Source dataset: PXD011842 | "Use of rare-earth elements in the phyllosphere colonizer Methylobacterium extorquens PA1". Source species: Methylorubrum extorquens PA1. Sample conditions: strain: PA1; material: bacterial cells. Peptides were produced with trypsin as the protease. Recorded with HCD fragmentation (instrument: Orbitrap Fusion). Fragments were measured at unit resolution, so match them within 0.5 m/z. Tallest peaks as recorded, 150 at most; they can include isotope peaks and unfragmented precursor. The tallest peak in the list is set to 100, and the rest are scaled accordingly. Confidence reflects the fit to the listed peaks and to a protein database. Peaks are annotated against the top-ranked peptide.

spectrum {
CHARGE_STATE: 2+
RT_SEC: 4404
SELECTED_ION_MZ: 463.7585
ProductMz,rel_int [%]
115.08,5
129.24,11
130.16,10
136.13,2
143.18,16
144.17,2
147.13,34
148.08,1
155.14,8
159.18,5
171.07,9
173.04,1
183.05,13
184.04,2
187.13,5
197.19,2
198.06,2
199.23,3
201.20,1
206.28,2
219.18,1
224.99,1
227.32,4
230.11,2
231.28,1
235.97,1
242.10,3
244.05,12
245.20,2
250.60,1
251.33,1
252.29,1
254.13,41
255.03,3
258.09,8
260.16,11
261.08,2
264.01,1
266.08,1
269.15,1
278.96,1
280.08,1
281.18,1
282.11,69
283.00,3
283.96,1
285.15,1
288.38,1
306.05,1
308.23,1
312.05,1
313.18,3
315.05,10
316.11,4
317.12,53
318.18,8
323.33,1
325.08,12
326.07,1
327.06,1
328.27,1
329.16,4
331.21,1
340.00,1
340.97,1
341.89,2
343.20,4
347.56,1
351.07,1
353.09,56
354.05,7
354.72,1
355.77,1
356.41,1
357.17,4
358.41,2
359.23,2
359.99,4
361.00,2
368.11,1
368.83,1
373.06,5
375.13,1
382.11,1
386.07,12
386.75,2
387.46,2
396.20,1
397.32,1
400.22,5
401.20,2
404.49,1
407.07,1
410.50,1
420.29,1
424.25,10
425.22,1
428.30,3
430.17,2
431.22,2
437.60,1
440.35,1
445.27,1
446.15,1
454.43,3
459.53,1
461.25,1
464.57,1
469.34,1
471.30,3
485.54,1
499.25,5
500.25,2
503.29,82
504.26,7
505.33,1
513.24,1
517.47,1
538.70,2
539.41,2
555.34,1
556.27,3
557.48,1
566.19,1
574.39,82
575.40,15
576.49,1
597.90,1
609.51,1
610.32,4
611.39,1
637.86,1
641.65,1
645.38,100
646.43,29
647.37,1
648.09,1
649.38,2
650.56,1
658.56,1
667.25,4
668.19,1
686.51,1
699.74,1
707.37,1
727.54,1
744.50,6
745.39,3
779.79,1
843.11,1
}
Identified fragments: 645.38 [y6], 574.39 [y5], 503.29 [y4], 282.11 [b3], 353.09 [b4], 317.12 [y3], 254.13 [a3], 147.13 [y1], 646.43 [y6 isotope], 575.40 [y5 isotope], 183.05 [b2], 260.16 [y2], 424.25 [b5], 155.14 [a2], 354.05 [b4 isotope], 504.26 [y4 isotope], 744.50 [y7], 159.18 [W immonium], 667.25 [b7], 610.32 [b6], 242.10 [y2-H2O], 556.27 [y5-H2O], 745.39 [y7 isotope], 668.19 [b7 isotope], 425.22 [b5 isotope], 611.39 [b6 isotope]
ID: (-17.03)-QAVAAWGLK
How sure: firm
Mods: cyclisation to pyroglutamate on the N-terminus
Precursor error: +0.3 ppm
Intensity explained: 69%
Residues the ladder does not order: Q1-A2